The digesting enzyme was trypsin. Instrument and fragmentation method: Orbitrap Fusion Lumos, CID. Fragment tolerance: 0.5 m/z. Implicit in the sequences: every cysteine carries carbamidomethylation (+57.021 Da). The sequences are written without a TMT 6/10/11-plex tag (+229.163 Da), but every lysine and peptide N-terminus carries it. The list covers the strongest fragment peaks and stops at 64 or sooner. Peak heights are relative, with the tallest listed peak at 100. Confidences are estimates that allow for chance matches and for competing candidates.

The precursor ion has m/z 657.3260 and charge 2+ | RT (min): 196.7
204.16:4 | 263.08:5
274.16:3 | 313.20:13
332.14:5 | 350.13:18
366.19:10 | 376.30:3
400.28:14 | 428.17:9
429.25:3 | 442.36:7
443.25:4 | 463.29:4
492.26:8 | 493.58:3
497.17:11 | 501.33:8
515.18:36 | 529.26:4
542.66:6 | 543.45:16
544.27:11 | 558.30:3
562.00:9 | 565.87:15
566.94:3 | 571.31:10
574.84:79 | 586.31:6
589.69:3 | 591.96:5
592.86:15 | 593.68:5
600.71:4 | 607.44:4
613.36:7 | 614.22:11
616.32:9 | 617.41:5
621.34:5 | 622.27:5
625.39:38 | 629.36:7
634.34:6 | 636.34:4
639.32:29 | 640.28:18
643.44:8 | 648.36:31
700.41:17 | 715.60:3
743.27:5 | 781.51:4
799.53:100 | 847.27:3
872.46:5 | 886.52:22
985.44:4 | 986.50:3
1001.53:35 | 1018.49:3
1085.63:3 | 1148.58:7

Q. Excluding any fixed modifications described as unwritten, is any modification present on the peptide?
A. Yes, oxidation on M8.

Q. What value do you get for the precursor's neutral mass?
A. 1312.637 Da; that is (m/z − 1.00728) times 2.

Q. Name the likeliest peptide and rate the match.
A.
#1 VIEEVSDM(ox)F (99%)

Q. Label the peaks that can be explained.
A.
y2	313.20
y3	428.17
y4	515.18
y5	614.22
y6	743.27
y7	872.46
y8	985.44
b2	442.36
b3	571.31
b4	700.41
b5	799.53
b6	886.52
b7	1001.53
b8	1148.58
y4-H2O	497.17
b5-H2O	781.51
a3	543.45
prec-H2O++	648.36
y3 isotope	429.25
y8 isotope	986.50